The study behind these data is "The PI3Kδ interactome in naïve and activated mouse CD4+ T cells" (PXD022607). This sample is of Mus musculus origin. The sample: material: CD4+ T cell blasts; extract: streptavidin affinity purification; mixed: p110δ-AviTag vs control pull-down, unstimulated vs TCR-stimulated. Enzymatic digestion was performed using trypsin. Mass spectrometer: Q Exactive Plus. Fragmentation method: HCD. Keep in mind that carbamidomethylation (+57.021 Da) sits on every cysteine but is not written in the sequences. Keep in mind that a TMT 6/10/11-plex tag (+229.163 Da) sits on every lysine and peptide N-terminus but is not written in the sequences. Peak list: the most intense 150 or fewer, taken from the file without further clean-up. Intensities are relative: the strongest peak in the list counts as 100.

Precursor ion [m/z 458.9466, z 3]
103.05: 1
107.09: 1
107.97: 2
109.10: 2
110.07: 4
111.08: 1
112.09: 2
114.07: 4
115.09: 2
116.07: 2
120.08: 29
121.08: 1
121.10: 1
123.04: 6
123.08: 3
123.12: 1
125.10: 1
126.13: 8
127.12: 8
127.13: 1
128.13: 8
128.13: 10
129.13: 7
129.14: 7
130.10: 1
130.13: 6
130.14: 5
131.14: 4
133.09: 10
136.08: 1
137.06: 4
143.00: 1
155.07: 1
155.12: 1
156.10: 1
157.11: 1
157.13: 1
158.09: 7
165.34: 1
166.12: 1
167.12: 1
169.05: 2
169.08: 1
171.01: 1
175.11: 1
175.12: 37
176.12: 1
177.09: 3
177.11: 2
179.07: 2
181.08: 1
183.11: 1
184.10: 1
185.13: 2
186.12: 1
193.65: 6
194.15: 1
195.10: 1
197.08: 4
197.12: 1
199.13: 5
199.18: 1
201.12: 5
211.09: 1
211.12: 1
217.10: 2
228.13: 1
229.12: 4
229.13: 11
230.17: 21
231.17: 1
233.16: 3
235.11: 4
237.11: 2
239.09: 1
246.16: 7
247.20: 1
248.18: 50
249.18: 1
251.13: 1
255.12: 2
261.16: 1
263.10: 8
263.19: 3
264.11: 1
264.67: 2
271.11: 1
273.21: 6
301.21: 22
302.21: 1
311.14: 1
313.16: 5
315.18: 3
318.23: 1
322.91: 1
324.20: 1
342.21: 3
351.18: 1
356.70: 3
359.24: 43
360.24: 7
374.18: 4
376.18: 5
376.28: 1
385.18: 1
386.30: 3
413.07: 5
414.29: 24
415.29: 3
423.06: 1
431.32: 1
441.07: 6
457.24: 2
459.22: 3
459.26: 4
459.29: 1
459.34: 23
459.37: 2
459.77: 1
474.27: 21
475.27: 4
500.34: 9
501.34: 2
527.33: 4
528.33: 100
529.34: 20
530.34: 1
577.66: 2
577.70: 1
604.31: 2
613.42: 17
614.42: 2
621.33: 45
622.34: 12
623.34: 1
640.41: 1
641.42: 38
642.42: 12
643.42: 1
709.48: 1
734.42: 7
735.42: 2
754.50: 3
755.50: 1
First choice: AINLLFDIAR
Assignment confidence: 99%
Other possibilities: none found
Modified residues: only the fixed ones | Elemental formula: C61[13C]4H108N15[15N]O16 | Precursor mass error: -3.9 ppm | Explained intensity: 74% | Bonds covered: 9 of 9 | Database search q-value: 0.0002 | Protein match: Protein zer-1 homolog (Zer1, Q80ZJ6) | Protein positions: 387-396 | Measured neutral mass: 1373.818 Da | Residues whose order the peaks leave open: none
Annotation: y1 (175.12) | y2 (246.16) | y3 (359.24) | y4 (474.27) | y5 (621.33) | y6 (734.42) | b1 (301.21) | b2 (414.29) | b3 (528.33) | b4 (641.42) | b5 (754.50) | y1-H2O (157.11) | y1-NH3 (158.09) | y2-NH3 (229.13) | y3-NH3 (342.21) | y4-NH3 (457.24) | y5-NH3 (604.31) | a1 (273.21) | a2 (386.30) | a3 (500.34) | a4 (613.42) | internal IA-CO (157.13) | internal IA (185.13) | internal DI-CO (201.12) | internal IN (228.13) | internal DI (229.12) | internal LF-CO (233.16) | internal FD-CO (235.11) | internal LF (261.16) | internal FD (263.10) | internal LFD (376.18) | immonium R-NH3 (112.09) | immonium F (120.08) | cleaved tag (230.17) | reporter ion (126.13) | reporter ion (127.12) | reporter ion (127.13) | reporter ion (128.13) | reporter ion (128.13) | reporter ion (129.13) | reporter ion (129.14) | reporter ion (130.13) | reporter ion (130.14) | reporter ion (131.14) | immonium F iso1 (121.08) | y1 iso1 (176.12) | cleaved tag iso1 (231.17) | internal FD iso1 (264.11) | b1 iso1 (302.21) | y3 iso1 (360.24) | b2 iso1 (415.29) | y4 iso1 (475.27) | a3 iso1 (501.34) | b3 iso1 (529.34) | b3 iso2 (530.34) | a4 iso1 (614.42) | y5 iso1 (622.34) | y5 iso2 (623.34) | b4 iso1 (642.42) | b4 iso2 (643.42) | y6 iso1 (735.42) | b5 iso1 (755.50)